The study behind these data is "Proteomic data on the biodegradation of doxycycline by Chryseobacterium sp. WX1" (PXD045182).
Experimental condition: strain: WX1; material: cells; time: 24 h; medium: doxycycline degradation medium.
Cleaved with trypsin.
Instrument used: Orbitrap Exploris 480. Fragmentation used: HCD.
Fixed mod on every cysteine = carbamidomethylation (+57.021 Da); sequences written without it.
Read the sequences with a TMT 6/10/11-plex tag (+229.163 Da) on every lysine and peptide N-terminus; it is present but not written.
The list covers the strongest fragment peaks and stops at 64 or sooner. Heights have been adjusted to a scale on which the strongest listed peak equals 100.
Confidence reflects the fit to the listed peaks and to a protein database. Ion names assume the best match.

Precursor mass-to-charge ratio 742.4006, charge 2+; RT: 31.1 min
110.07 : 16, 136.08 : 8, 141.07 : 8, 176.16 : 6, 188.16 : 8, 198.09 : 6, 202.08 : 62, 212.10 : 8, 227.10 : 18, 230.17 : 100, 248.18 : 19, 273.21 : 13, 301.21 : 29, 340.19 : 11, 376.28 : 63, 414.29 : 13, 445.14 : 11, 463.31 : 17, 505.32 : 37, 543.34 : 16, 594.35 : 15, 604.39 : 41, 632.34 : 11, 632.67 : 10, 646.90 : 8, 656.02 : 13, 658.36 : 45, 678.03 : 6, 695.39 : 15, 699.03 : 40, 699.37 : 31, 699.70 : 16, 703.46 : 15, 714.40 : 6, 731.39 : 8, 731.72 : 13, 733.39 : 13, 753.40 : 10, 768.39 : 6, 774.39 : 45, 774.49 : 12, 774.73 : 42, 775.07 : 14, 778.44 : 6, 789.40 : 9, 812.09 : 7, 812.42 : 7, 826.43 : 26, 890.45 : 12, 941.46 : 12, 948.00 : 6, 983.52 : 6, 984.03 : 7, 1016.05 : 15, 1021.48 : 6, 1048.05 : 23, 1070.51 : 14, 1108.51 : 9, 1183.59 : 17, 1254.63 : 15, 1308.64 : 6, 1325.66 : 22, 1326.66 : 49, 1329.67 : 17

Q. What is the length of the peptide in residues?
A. Peptide length = 9 residues.

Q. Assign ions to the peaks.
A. 376.28: y1 +K, 463.31: y2 +S, 594.35: y3 +M, 695.39: y4 +T, 826.43: y5 +M, 941.46: y6 +D, 1070.51: y7 +E, 1183.59: y8 +L, 301.21: b1 +A, 414.29: b2 +L, 543.34: b3 +E, 658.36: b4 +D, 789.40: b5 +M, 890.45: b6 +T, 1021.48: b7 +M, 1108.51: b8 +S, 273.21: a1, 733.39: precursor-H2O 2+, 230.17: whole tag

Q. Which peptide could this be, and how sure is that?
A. ALEDMTMSK, 99%

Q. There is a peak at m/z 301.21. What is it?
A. m/z 301.21 is b1: the first residue (A), charge 1+.

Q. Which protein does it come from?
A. Uroporphyrinogen decarboxylase (hemE, A0A0N0ZW07, Chryseobacterium indologenes), residues 247 to 255.